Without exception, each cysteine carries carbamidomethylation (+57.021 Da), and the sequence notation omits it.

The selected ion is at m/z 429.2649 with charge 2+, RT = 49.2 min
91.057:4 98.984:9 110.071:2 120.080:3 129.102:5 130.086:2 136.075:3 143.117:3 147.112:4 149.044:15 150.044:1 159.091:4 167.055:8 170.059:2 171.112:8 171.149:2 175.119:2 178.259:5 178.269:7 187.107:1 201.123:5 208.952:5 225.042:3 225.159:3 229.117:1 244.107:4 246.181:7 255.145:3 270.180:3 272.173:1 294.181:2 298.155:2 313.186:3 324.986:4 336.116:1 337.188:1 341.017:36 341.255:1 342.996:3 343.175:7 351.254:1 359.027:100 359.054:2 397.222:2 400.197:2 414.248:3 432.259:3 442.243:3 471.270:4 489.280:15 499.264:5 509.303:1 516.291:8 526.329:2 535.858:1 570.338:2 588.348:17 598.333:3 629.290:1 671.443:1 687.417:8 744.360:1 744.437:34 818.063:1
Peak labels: {"147.112": "y1 +K", "246.181": "y2 +V", "432.259": "y3 +W", "489.280": "y4 +G", "588.348": "y5 +V", "687.417": "y6 +V", "744.437": "y7 +G", "171.112": "b2 +IG", "270.180": "b3 +V", "129.102": "y1-H2O", "130.086": "y1-NH3", "414.248": "y3-H2O", "471.270": "y4-H2O", "143.117": "a2", "313.186": "int(GVVG)", "343.175": "int(VGW)", "442.243": "int(VVGW)", "159.091": "imm W"}
Match: IGVVGWVK [99%]
Matched intensity: 33% | Source protein: Acylphosphatase (ACYP2, A0A8I5NP09) | Protein positions: 34-41 | Precursor neutral mass: 856.515 Da | Order not fixed by the main ion series: none

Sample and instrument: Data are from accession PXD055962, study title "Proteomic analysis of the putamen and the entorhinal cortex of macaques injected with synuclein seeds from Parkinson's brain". The sample: organism: Papio (baboon). The protein sample was treated with trypsin for digestion. Note that the data were acquired on Orbitrap Fusion Lumos with HCD fragmentation.